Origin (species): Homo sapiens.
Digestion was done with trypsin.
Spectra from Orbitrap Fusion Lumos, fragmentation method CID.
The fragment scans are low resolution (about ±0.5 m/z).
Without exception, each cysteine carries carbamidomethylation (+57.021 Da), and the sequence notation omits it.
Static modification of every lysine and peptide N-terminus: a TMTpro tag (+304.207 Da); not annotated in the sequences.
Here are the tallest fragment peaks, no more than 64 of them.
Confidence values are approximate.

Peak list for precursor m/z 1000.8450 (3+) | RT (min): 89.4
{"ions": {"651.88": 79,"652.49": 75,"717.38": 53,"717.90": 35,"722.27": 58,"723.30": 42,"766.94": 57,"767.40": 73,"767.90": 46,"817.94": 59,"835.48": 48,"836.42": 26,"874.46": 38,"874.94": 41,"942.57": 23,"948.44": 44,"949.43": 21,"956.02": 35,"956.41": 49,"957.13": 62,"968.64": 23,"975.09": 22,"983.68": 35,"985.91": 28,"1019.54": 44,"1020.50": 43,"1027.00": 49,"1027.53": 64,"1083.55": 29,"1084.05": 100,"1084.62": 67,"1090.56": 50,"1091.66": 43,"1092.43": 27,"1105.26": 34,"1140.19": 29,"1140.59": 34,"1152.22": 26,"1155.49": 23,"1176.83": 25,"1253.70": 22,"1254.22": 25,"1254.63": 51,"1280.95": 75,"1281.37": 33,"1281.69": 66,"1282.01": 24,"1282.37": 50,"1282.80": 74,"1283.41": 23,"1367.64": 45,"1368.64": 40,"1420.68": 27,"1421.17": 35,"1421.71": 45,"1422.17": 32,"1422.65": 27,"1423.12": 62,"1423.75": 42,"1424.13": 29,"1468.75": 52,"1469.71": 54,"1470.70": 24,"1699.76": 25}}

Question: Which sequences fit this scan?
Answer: AKYESDMVTGGYAALINLCCR, 99%

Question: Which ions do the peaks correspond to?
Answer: 651.88: b6++; 717.38: b7++; 722.27: y5; 766.94: b8++; 835.48: y6; 836.42: y6 13C; 874.94: b11++; 948.44: y7; 949.43: y7 13C; 956.41: b12++; 1019.54: y8; 1027.00: b14++; 1084.05: b15++; 1090.56: y9; 1091.66: y9 13C; 1140.59: b16++; 1253.70: y10 or b18++; 1367.64: y12; 1368.64: y12 13C; 1468.75: y13; 1469.71: y13 13C

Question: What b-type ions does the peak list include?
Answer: b6, b7, b8, b11, b12, b14, b15 and b16.

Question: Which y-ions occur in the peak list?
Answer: y5, y6, y7, y8, y9, y12 and y13.